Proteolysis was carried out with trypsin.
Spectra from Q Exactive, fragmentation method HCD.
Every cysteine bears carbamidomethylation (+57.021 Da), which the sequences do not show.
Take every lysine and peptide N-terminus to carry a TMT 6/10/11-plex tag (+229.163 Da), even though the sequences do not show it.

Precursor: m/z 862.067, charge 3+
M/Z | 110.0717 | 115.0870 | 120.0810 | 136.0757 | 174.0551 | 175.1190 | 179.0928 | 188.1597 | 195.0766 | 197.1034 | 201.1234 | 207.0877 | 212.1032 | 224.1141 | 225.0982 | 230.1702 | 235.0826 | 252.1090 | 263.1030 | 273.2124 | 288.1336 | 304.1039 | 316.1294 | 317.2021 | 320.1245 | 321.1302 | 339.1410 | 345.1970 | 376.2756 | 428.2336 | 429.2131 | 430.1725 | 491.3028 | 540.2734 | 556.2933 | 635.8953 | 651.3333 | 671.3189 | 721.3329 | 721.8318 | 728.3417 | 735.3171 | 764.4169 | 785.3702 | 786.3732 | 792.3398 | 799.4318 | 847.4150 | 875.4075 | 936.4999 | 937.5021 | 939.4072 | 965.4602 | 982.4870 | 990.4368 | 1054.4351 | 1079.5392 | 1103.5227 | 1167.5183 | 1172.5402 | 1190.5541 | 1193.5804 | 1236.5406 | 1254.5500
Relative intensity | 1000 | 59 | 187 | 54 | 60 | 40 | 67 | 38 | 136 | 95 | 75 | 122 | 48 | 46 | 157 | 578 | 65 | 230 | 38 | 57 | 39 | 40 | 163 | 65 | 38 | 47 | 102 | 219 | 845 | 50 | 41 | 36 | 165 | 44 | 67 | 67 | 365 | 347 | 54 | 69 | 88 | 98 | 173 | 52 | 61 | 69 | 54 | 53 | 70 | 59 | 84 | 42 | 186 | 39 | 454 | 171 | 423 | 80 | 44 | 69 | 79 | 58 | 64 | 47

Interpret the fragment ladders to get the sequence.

The precursor at m/z 862.067, charge 3+, has a neutral mass of 2583.179 Da.

For the y series, read from the C-terminus and start from water plus a proton (19.018):
y1 376.2756: +357.2578 = K(+229.16)
y2 491.3028: +115.0272 = D
y3 651.3333: +160.0305 = C(+57.02)
y4 764.4169: +113.0836 = L/I
y? 982.4870: +218.0701 = a gap (could be A + M(+15.99), or M + S, in either order)
y? 1079.5392: +97.0522 = P
y? 1193.5804: +114.0412 = N
Mass difference, last y ion to MH+: 1390.61 = a gap, not read here

With a proton (1.007) as the starting point, the b ladder from the N-terminus reads:
b1 345.1970: +344.1897 = D with the terminal +229.16
b? 735.3171: +390.1201 = a gap, not read here
b? 792.3398: +57.0227 = G
b? 939.4072: +147.0674 = F
b? 1054.4351: +115.0279 = D
b? 1167.5183: +113.0832 = L/I
b? 1254.5500: +87.0317 = S

Between the cleavages of b 1254.5500 and y 1193.5804, by the precursor mass: 137.06 = H

What the steps support is D[390.1201 Da]GFDLSHNP[218.0701 Da]LCDK; they leave the rest open. L = Leu or Ile.

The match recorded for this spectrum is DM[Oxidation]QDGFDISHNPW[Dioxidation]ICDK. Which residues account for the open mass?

Gap 390.1201 -> M[Oxidation]QD (390.121)
Gap 218.0701 -> W[Dioxidation] (218.069)
Calculated mass 2583.178 Da; observed 2583.179 Da.

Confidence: 90%
Labelled peaks:
mz,ion
110.07,imm. H
120.08,imm. F
197.10,SH-CO internal
201.12,IS internal
207.09,SH-H2O internal
212.10,NP internal
224.11,HN-CO internal
225.10,SH internal
230.17,whole tag
252.11,HN internal
263.10,FD internal
288.13,PW[Dioxidation]-CO internal
316.13,PW[Dioxidation] internal
317.20,a1
320.12,DGF internal
321.13,SHN-H2O internal
339.14,SHN internal
345.20,b1
376.28,y1
428.23,b2-CH4SO
429.21,PW[Dioxidation]I internal
430.17,NPW[Dioxidation] internal
491.30,y2
540.27,y6 2+
556.29,b3-CH4SO
651.33,y3
671.32,b4-CH4SO
728.34,b5-CH4SO
735.32,b4
764.42,y4
792.34,b5
875.41,b6-CH4SO
939.41,b6
965.46,y5-NH3
982.49,y5
990.44,b7-CH4SO
1054.44,b7
1079.54,y6
1103.52,b8-CH4SO
1167.52,b8
1190.55,b9-CH4SO
1193.58,y7
1236.54,b9-H2O
1254.55,b9